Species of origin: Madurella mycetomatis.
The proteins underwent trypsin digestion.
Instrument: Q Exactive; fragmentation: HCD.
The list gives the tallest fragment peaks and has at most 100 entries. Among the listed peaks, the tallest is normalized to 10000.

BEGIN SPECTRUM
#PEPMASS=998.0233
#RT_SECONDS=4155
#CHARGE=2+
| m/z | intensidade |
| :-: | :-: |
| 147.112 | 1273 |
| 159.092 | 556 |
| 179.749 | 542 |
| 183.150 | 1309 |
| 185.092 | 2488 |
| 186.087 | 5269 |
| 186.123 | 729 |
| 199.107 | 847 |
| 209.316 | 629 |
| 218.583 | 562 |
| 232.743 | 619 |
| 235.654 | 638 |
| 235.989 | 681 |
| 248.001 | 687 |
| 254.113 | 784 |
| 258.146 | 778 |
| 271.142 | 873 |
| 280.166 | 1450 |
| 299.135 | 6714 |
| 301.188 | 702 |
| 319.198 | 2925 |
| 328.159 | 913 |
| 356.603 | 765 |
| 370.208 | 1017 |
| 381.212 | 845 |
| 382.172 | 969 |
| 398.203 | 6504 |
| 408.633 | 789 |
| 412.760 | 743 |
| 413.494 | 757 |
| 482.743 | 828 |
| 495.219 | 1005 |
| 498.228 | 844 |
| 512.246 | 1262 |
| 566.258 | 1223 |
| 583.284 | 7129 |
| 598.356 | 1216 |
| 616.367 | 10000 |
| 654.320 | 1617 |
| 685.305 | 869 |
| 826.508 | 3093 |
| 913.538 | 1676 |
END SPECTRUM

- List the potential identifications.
  (+42.01)-AANVNAAALDESPIPTVTAK
Match probability: 99%

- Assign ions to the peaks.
  147.11: y_1 | 185.09: b_2 | 186.09: internal AN | 199.11: internal PT | 271.14: a_3 | 299.14: b_3 | 301.19: y_3-H2O | 319.20: y_3 | 328.16: internal NVN | 370.21: a_4 | 398.20: b_4 | 495.22: b_5-NH3 | 512.25: b_5 | 566.26: b_6-NH3 | 583.28: b_6 | 598.36: y_6-H2O | 616.37: y_6 | 654.32: b_7 | 826.51: y_8 | 913.54: y_9

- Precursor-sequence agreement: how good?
  The calculated value is m/z 998.0233, and the resulting error is 0.0 ppm.

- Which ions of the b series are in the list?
  b2, b3, b4, b5, b6 and b7.

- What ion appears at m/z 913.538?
  The ion observed at m/z 913.538 is y_9. It represents the last 9 residues (SPIPTVTAK), charge 1+.